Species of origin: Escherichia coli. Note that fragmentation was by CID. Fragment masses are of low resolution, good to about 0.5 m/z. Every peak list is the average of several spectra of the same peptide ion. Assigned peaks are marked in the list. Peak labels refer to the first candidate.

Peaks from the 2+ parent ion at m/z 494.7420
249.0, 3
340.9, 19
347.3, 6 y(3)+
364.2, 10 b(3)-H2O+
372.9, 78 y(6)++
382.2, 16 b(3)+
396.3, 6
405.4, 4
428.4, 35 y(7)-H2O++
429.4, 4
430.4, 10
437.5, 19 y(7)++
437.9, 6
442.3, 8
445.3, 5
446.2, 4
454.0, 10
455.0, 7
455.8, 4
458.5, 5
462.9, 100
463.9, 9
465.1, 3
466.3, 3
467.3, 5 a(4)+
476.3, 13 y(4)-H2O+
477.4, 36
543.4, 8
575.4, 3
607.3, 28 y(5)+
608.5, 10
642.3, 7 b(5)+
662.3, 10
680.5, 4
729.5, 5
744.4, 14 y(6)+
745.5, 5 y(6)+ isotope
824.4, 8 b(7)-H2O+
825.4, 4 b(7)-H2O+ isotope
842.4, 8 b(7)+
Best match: DEHLM[+15.9949]SLK
How sure: 99%
Modified residues: oxidation on M5 | Molecular formula: C41H69N11O15S | Calculated mass: 987.4695 Da | Matched intensity: 47% | Bond coverage: 5 of 7 | From protein: Enterobactin synthase component B (entB, P0ADI4) | Residues: 184-191